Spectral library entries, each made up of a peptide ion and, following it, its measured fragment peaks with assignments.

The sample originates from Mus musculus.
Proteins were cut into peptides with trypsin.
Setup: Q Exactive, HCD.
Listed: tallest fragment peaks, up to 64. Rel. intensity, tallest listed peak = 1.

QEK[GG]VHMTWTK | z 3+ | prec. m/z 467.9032
<peaks>
101.071,0.09 (a1)
104.053,0.08 (immonium M)
110.072,0.31 (immonium H)
115.051,0.17
120.081,0.02
129.102,0.43 (y1-18)
130.065,0.33
130.086,0.25 (y1-17)
136.075,0.06
141.102,0.06
147.113,0.31 (y1)
159.092,0.14 (immonium W)
186.087,0.06
195.076,0.02
201.123,0.21
213.087,0.02
230.150,0.03 (y2-18)
241.081,0.06 (b2-17)
248.161,0.17 (y2)
277.158,0.03
288.134,0.05 (TW internal)
317.174,0.02
317.669,0.07
331.666,0.06
345.687,0.16
359.685,0.13 (b5-18^2+)
360.182,0.06 (b5-17^2+)
402.197,0.16 (y6^2+)
418.211,0.06
423.885,0.03
424.213,0.31
426.197,0.06
431.214,0.02
434.239,0.06 (y3)
437.216,0.11
442.892,0.07
443.220,1.00 (y7-17^2+)
449.587,0.02
451.732,0.03 (y7^2+)
456.227,0.02
461.899,0.36 (prec-18^3+)
475.730,0.06 (b7-18^2+)
525.270,0.06
526.752,0.05
535.285,0.19 (y4)
544.286,0.06
554.293,0.02
568.774,0.02 (b8-18^2+)
572.798,0.06 (y8^2+)
581.306,0.03 (b4-18)
582.300,0.03
605.299,0.06
609.691,0.02
626.810,0.07
628.317,0.03 (y9-18^2+)
635.815,0.28
636.809,0.05
655.317,0.03
662.325,0.03
664.323,0.08
666.326,0.22 (y5)
731.849,0.02
803.386,0.10 (y6)
902.444,0.03 (y7)
</peaks>
P(correct): 99%

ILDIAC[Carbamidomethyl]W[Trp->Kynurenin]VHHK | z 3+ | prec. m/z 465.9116
<peaks>
110.071,0.21 (immonium H)
120.081,0.24
129.102,0.26 (y1-18)
130.065,0.03
130.086,0.13 (y1-17)
133.043,0.12 (immonium C(cam))
136.075,0.07
141.102,0.09
143.118,0.03
147.113,0.18 (y1)
156.077,0.06
157.133,0.06
165.069,0.06
178.065,0.03
183.112,0.06
187.144,0.07
199.180,0.95 (a2)
201.123,1.00 (LD-28 internal)
204.134,0.03
227.175,0.20 (b2)
229.118,0.56 (LD internal)
232.074,0.09 (AC[Carbamidomethyl] internal)
266.161,0.14 (y2-18)
275.124,0.16 (HH internal)
276.100,0.07
284.171,0.34 (y2)
300.156,0.12 (DIA internal)
305.180,0.10
342.202,0.19 (b3)
351.111,0.08 (C[Carbamidomethyl]W[Trp->Kynurenin] internal)
374.193,0.03 (VHH internal)
389.184,0.09
403.221,0.03 (y3-18)
413.240,0.03 (LDIA internal)
418.266,0.08
421.230,0.29 (y3)
422.147,0.03 (AC[Carbamidomethyl]W[Trp->Kynurenin] internal)
427.202,0.06
428.225,0.03
435.705,0.15 (y6^2+)
471.222,0.36 (y7^2+)
472.250,0.03
519.315,0.13
520.301,0.16 (y4)
527.767,0.19 (y8^2+)
528.257,0.11
536.254,0.06
576.270,0.06 (y9-18^2+)
585.280,0.34 (y9^2+)
585.368,0.03
641.819,0.18 (y10^2+)
658.274,0.03
693.348,0.07 (y5-17)
710.371,0.20 (y5)
724.294,0.03
731.310,0.03
795.329,0.07
853.381,0.03 (y6-17)
870.402,0.38 (y6)
886.384,0.03
923.427,0.03
941.438,0.50 (y7)
1054.530,0.05 (y8)
1169.547,0.03 (y9)
</peaks>
P(correct): 90%

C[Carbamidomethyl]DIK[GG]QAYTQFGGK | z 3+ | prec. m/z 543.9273
<peaks>
115.050,0.10 (GG internal)
120.080,0.33 (immonium F)
129.102,1.00 (y1-18)
130.086,0.09 (y1-17)
133.043,0.26 (a1)
136.075,0.80 (immonium Y)
141.102,0.13
147.112,0.23 (y1)
157.097,0.26
159.112,0.07
167.081,0.14
173.129,0.09
175.119,0.33
183.148,0.12
185.056,0.08
185.091,0.14
187.108,0.09 (y2-17)
199.180,0.11
201.122,0.09
204.134,0.07 (y2)
207.112,0.08
211.144,0.12
228.133,0.07
233.095,0.26
261.155,0.27 (y3)
271.139,0.13
276.065,0.46 (b2)
324.661,0.07
331.206,0.09
347.167,0.07
371.203,0.09 (K[GG]Q internal)
389.149,0.10 (b3)
402.247,0.12
408.224,0.32 (y4)
425.205,0.07
465.770,0.29
476.253,0.20
519.258,0.10 (y5-17)
520.254,0.08
522.315,0.07
536.285,0.09 (y5)
575.313,0.12
576.328,0.08
637.331,0.55 (y6)
639.876,0.10
684.878,0.08
685.389,0.08
717.354,0.09
731.944,0.09
800.394,0.28 (y7)
803.399,0.11
817.451,0.26
871.430,0.22 (y8)
930.536,0.25
</peaks>
P(correct): 99%

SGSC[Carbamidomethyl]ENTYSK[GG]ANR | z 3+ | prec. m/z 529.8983
<peaks>
115.050,0.04
117.066,0.29 (a2)
119.050,0.03
129.102,0.13
130.086,0.05
133.043,0.15 (immonium C(cam))
136.076,0.83 (immonium Y)
145.061,0.42 (b2)
147.113,0.12
158.092,0.18 (y1-17)
175.119,0.20 (y1)
186.087,0.19 (AN internal)
199.071,0.03
218.150,0.09
226.082,0.03
232.093,0.10 (b3)
237.123,0.05
248.070,0.13 (SC[Carbamidomethyl] internal)
262.084,0.04 (C[Carbamidomethyl]E-28 internal)
272.138,0.03 (y2-17)
273.161,0.03
286.104,0.03
287.080,0.03
289.161,0.14 (y2)
290.080,0.10 (C[Carbamidomethyl]E internal)
301.673,0.03 (y4^2+)
316.676,0.05
345.188,0.14 (y5^2+)
360.198,0.47 (y3)
374.112,0.03 (b4-18)
404.123,0.09 (C[Carbamidomethyl]EN internal)
405.752,0.03
406.247,0.03
426.718,0.05 (y6^2+)
432.285,0.04
437.753,0.13
464.761,0.03
473.269,0.12
478.262,0.09
521.778,0.03
533.265,0.03
561.325,0.10
575.327,0.03
602.340,0.27 (y4)
632.346,0.04
672.340,0.04 (y5-17)
678.794,0.04 (y10^2+)
689.368,1.00 (y5)
700.239,0.03
701.219,0.03
718.247,0.09 (b7-18)
719.237,0.09
722.819,0.03
731.238,0.04
736.263,0.04
803.459,0.05
812.458,0.03
852.430,0.34 (y6)
874.498,0.20
953.478,0.18 (y7)
955.504,0.03
1050.496,0.04 (y8-17)
1067.514,0.15 (y8)
1196.562,0.08 (y9)
</peaks>
P(correct): 99%

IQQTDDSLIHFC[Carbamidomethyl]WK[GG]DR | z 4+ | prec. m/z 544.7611
<peaks>
159.092,0.28 (immonium W)
166.061,0.13
173.128,0.08 (SL-28 internal)
175.119,0.38 (y1)
185.091,0.08
195.076,0.08
197.129,0.04
199.180,0.07
201.124,0.06 (SL internal)
203.066,0.06 (DS internal)
208.096,0.06
213.087,0.06
213.620,0.15
215.139,0.05
217.081,0.05 (TD internal)
223.154,0.05 (IH-28 internal)
225.123,0.20 (b2-17)
227.126,0.05
232.140,0.07
234.124,0.13
240.098,0.15
242.149,0.54 (b2)
251.150,0.25 (IH internal)
285.133,0.14 (HF internal)
290.146,0.36 (y2)
292.690,0.04
298.139,0.05 (DSL-18 internal)
314.207,0.04 (SLI internal)
316.150,0.05 (DSL internal)
318.093,0.04 (DDS internal)
328.114,0.04
364.232,0.06 (LIH internal)
370.209,0.08 (b3)
371.203,0.07
398.220,0.05 (IHF internal)
436.219,0.04
471.257,0.04 (b4)
512.155,0.05
532.281,0.36 (y3)
553.247,0.14
581.762,1.00 (y7^2+)
586.280,0.05 (b5)
590.296,0.05
609.791,0.08
638.306,0.39 (y8^2+)
639.625,0.24
682.648,0.07
694.846,0.16 (y9^2+)
701.322,0.07
713.361,0.05
718.360,0.35 (y4)
738.360,0.47 (y10^2+)
767.370,0.07
770.332,0.06 (b7-18)
795.875,0.32 (y11^2+)
815.393,0.05
844.377,0.05 (y12-18^2+)
847.394,0.05
853.390,0.18 (y12^2+)
878.396,0.49 (y5)
903.904,0.06 (y13^2+)
968.437,0.06
1025.459,0.89 (y6)
1162.512,0.39 (y7)
</peaks>
P(correct): 99%

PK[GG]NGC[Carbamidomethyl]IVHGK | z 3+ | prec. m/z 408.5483
<peaks>
86.097,1.00 (immonium L/I)
87.056,0.26 (immonium N)
98.287,0.03
110.071,0.51 (immonium H)
115.050,0.06
116.016,0.22
129.102,0.20 (y1-18)
130.086,0.03 (y1-17)
133.043,0.13 (immonium C(cam))
141.102,0.07
147.112,0.05 (y1)
166.062,0.04
171.100,0.04 (y3^2+)
175.119,0.04
195.088,0.16 (HG internal)
204.134,0.33 (y2)
213.098,0.06
214.118,0.04
220.635,0.05 (y4^2+)
236.137,0.07
237.135,0.31 (VH internal)
255.642,0.05
256.135,0.22 (b4^2+)
264.649,0.46
277.653,0.04
290.644,0.05
294.154,0.05 (VHG internal)
322.152,0.12
323.183,0.15 (y3-18)
340.199,0.06 (b2)
341.193,0.71 (y3)
351.697,0.42
357.187,0.04 (y6^2+)
389.878,0.04
398.725,0.04
405.218,0.04
440.262,0.50 (y4)
454.239,0.05 (b3)
511.262,0.21 (b4)
528.292,0.10
548.267,0.05
553.344,0.26 (y5)
580.289,0.05
605.333,0.07
654.261,0.04 (b5-17)
671.292,0.40 (b5)
702.387,0.13
731.022,0.12
784.378,0.11 (b6)
883.448,0.06 (b7)
</peaks>
P(correct): 99%